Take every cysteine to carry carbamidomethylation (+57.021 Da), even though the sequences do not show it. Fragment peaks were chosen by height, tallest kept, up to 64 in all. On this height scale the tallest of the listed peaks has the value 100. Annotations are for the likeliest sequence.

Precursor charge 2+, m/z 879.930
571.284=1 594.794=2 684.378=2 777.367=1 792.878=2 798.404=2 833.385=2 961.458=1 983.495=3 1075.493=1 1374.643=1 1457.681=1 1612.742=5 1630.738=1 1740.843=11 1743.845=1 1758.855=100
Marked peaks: {"y5": 571.284, "b12²⁺": 594.794, "y6": 684.378, "y7": 798.404, "b8": 833.385, "b10": 961.458, "y10": 983.495, "b11": 1075.493, "b14": 1374.643, "b15-H2O": 1457.681, "b16": 1612.742, "precursor": 1758.855}
Candidate sequences: {"SRCTASLGGANLGETHK": "highly likely"}
Modified residues: only the fixed ones
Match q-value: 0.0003
Observed mass: 1757.845 Da
Order not shown by the fragments: S1-L7, G9-A10, G13-E14, T15-H16

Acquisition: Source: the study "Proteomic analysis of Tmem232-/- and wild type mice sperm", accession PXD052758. Organism(s): Mus musculus. Conditions of this sample: material: sperm from caudal epididymis; time: 8 weeks old; multiplexed genotypes: Tmem232 knockout and wild type. For digestion, trypsin was used. What were the spectra measured on? timsTOF Pro. The software merged each recognised isotope cluster into one peak at charge 1.